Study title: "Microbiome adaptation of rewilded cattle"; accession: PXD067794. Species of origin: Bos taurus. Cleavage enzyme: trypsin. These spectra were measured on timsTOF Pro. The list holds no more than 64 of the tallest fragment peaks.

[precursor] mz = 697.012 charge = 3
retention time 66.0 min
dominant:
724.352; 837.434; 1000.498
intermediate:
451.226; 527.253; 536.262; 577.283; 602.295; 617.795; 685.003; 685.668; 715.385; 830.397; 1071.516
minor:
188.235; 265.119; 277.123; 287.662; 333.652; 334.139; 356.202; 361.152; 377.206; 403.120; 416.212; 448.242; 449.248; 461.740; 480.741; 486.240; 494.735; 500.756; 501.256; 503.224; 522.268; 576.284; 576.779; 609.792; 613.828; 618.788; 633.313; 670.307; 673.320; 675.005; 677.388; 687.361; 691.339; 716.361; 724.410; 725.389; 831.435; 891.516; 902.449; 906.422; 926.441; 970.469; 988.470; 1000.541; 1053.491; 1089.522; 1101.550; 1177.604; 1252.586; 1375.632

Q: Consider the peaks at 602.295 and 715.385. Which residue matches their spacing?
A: The two peaks differ by 113.090; this matches leucine or isoleucine (L/I), residue mass 113.084.

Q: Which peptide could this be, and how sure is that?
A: IQNM[Oxidation]VIDASTYLFEATEK (prob. 99%)

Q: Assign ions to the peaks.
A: 265.119 internal TY, 361.152 internal NM[Oxidation]V, 377.206 y3, 448.242 y4, 500.756 y8++, 501.256 y8++ isotope, 503.224 b4, 577.283 y5, 602.295 b5, 691.339 parent-NH3+++, 715.385 b6, 724.352 y6, 830.397 b7, 837.434 y7, 970.469 b9-H2O, 988.470 b9, 1000.498 y8, 1071.516 b10-H2O, 1089.522 b10, 1101.550 y9, 1252.586 b11

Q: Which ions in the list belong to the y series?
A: y3, y4, y5, y6, y7, y8 and y9.